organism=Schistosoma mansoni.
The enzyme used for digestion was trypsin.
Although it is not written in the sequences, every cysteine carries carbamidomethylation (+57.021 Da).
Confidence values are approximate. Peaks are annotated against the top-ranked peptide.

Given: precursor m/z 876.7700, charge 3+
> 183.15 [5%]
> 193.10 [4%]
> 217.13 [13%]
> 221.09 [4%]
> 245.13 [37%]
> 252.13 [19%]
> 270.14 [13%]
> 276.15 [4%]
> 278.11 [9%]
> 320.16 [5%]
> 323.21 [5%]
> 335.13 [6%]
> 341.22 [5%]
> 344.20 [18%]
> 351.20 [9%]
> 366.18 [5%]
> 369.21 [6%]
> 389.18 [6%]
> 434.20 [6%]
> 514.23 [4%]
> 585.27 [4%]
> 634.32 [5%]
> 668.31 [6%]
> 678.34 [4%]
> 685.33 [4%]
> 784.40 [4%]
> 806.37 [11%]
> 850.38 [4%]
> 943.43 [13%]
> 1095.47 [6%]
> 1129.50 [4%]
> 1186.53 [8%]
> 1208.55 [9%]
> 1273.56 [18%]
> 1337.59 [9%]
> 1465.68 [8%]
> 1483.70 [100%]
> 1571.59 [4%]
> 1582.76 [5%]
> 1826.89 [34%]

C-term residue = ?
Lysine [K].

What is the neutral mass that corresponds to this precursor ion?
Subtract 1.00728 from the m/z and multiply the result by 3: 2627.288 Da.

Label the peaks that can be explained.
internal GY-CO = 193.10, internal PF-CO = 217.13, internal GY = 221.09, internal PF = 245.13, internal PAT-H2O = 252.13, internal PAT = 270.14, y2 = 276.15, internal YN = 278.11, b3 = 320.16, internal GYN = 335.13, internal VPF = 344.20, internal PATV = 369.21, b4 = 434.20, b5-NH3 = 514.23, b6-NH3 = 585.27, y5 = 634.32, internal PISGWH = 678.34, b7-H2O = 685.33, b8-H2O = 784.40, y7 = 806.37, y8 = 943.43, y9 = 1129.50, y10 = 1186.53, y11 = 1273.56, y13-H2O = 1465.68, y13 = 1483.70, y14 = 1582.76, y16 = 1826.89

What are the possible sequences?
#1 VGYNPATVPFVPISGWHGDNMIEK	99%

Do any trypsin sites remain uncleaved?
Missed cleavages: none.

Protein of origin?
Elongation factor 1-alpha (G4VAD2), residues 181 to 204 (shared; other genes: 1).

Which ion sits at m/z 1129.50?
It is y9 at m/z 1129.50: the last 9 residues (WHGDNMIEK), charge 1+.

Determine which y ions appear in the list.
y2, y5, y7, y8, y9, y10, y11, y13, y14 and y16.